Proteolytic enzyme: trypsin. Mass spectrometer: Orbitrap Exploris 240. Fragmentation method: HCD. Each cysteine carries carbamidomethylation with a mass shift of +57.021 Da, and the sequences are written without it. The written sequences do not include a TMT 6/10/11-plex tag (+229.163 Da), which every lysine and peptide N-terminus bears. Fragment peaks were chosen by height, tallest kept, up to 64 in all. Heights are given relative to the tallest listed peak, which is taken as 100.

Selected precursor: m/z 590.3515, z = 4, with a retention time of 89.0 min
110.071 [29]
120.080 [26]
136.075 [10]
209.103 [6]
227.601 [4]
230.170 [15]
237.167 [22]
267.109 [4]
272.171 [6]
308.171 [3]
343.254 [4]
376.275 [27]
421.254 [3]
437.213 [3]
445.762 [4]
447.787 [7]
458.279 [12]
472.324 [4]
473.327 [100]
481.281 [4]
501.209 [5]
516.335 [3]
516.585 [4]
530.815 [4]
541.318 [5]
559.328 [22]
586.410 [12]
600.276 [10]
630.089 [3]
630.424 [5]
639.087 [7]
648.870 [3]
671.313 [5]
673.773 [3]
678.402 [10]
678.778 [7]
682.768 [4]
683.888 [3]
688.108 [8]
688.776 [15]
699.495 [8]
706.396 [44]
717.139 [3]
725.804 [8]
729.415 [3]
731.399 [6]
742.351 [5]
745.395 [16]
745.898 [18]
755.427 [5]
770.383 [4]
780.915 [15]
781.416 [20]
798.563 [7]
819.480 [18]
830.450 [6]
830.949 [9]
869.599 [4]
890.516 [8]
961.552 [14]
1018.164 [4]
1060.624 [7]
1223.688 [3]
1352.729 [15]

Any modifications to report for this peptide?
Modifications to report: none.

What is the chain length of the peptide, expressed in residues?
Residue count: 17.

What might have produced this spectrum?
LDTFLAAVYEHAVILPK
Probability: 99%

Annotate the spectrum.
[(110.07, "imm. H"), (120.08, "imm. F"), (136.08, "imm. Y"), (209.10, "internal HA"), (230.17, "cleaved tag"), (237.17, "y2^2"), (267.11, "internal EH"), (308.17, "internal HAV"), (343.25, "b1"), (376.28, "y1"), (421.25, "internal HAVI"), (437.21, "internal EHAV"), (458.28, "b2"), (473.33, "y2"), (501.21, "internal YEHA"), (541.32, "b3-18"), (559.33, "b3"), (586.41, "y3"), (678.40, "a4"), (699.50, "y4"), (706.40, "b4"), (745.40, "b11^2"), (745.90, "b11^2+i"), (780.92, "b12^2"), (781.42, "b12^2+i"), (798.56, "y5"), (819.48, "b5"), (830.45, "b13^2"), (830.95, "b13^2+i"), (869.60, "y6"), (890.52, "b6"), (961.55, "b7"), (1060.62, "b8"), (1223.69, "b9"), (1352.73, "b10")]

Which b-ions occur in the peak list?
b1, b2, b3, b4, b5, b6, b7, b8, b9, b10, b11, b12 and b13.